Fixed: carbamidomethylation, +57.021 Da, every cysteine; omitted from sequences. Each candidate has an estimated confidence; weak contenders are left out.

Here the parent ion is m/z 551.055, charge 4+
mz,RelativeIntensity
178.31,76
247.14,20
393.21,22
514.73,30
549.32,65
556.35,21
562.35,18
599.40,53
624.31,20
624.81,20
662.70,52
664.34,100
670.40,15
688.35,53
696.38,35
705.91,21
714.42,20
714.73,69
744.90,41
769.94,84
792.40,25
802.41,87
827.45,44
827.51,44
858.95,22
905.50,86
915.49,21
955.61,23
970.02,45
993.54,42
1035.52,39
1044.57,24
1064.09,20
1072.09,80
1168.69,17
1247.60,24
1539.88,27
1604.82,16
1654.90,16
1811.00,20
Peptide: VFERDQSVGDPKIDLIRTL (99%)
Mods: none; Chemical formula: C97H161N27O31; Share of listed intensity explained: 77%; Backbone bonds with an ion: 15 of 18; Organism: Homo sapiens
Ions assigned: 247.14 -> b2, 393.21 -> c3, 549.32 -> c4, 599.40 -> z5, 624.31 -> c11++, 624.81 -> c11++ 13C, 662.70 -> c17+++, 664.34 -> c5, 670.40 -> y12++, 688.35 -> c12++, 696.38 -> c18+++, 705.91 -> z13++, 714.42 -> z6, 744.90 -> c13++, 769.94 -> z14++, 792.40 -> c6, 802.41 -> c14++, 827.45 -> z15++, 827.51 -> z7, 858.95 -> c15++, 905.50 -> z16++, 915.49 -> c16++, 955.61 -> z8, 970.02 -> z17++, 993.54 -> c17++, 1035.52 -> c9, 1168.69 -> z10+H, 1247.60 -> c11, 1539.88 -> z14+H, 1654.90 -> z15+H, 1811.00 -> z16+H

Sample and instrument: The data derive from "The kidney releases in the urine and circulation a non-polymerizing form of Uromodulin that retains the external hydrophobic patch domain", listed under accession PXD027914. Origin (species): Homo sapiens. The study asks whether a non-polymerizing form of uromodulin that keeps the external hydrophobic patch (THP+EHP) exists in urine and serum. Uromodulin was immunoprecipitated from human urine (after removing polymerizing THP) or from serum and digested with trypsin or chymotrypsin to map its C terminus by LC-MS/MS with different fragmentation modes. Sample details: method: Orbitrap Fusion Lumos, chymotrypsin digest, EThcD. Digestion was done with chymotrypsin. Fragment ions were generated by EThcD.